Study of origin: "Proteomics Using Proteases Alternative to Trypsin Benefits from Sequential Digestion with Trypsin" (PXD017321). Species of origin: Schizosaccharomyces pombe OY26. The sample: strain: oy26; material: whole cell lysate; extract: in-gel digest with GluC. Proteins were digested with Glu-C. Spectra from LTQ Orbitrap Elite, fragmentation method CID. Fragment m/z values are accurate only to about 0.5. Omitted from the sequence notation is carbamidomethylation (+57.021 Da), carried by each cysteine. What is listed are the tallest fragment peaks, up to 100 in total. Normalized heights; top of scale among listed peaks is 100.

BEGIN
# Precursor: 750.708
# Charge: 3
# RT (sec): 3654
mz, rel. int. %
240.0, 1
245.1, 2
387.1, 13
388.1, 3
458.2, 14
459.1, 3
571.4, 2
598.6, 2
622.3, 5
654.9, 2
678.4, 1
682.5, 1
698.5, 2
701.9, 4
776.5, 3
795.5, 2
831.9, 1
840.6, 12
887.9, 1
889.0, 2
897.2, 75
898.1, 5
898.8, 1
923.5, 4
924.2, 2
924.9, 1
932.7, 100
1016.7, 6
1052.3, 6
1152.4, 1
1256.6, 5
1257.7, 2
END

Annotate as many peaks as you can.
- y_4, 387.1
- y_4 M+1, 388.1
- y_5, 458.2
- y_5 M+1, 459.1
- b_19^3, 622.3
- b_22^3, 701.9
- b_17^2, 840.6
- b_18^2, 897.2
- b_9, 923.5
- b_19^2, 932.7
- b_21^2, 1016.7
- b_22^2, 1052.3

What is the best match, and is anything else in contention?
HQGGSNTLQQTKDVGGAIAPAAE [0.99]

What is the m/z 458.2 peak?
Assignment for m/z 458.2: y_5, i.e. the last 5 residues (APAAE), charge 1+.

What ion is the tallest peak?
What appears at m/z 932.7 is b_19^2, namely the first 19 residues (HQGGSNTLQQTKDVGGAIA), charge 2+.

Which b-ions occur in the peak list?
b9, b17, b18, b19, b21 and b22.

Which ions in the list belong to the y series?
y4 and y5.